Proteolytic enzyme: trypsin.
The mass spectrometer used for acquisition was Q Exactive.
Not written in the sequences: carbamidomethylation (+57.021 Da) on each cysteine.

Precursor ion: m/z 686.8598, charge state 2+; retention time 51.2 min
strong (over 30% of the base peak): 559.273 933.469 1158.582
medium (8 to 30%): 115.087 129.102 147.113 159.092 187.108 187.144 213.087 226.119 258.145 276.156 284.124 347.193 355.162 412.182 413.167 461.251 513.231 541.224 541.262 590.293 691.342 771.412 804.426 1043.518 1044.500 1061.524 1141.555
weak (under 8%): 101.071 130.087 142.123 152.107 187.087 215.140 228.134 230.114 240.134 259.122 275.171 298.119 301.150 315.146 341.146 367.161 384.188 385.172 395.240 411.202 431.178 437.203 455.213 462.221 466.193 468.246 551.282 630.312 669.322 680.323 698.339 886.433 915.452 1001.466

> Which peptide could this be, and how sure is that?
LTPQELTEWQK 0.99

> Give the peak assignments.
101.071 = imm(Q), 129.102 = y1-H2O, 130.087 = y1-NH3, 147.113 = y1, 159.092 = imm(W), 187.144 = a2, 215.140 = b2, 226.119 = internal PQ, 258.145 = y2-NH3, 275.171 = y2, 315.146 = internal WQ, 355.162 = internal PQE, 461.251 = y3, 468.246 = internal PQEL, 551.282 = b5-H2O, 590.293 = y4, 630.312 = y10 2+, 691.342 = y5, 698.339 = internal PQELTE, 804.426 = y6, 915.452 = y7-H2O, 933.469 = y7, 1043.518 = y8-H2O, 1044.500 = y8-NH3, 1061.524 = y8, 1141.555 = y9-NH3, 1158.582 = y9

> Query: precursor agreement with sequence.
Calculation gives m/z 686.8590, hence an error of +1.2 ppm.

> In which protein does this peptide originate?
TRAP transporter substrate-binding protein DctP (FUT82_07170, A0AAE6ITT1, Treponema phagedenis), residues 300 to 310 (shared; other genes: 1).

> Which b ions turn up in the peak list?
b2.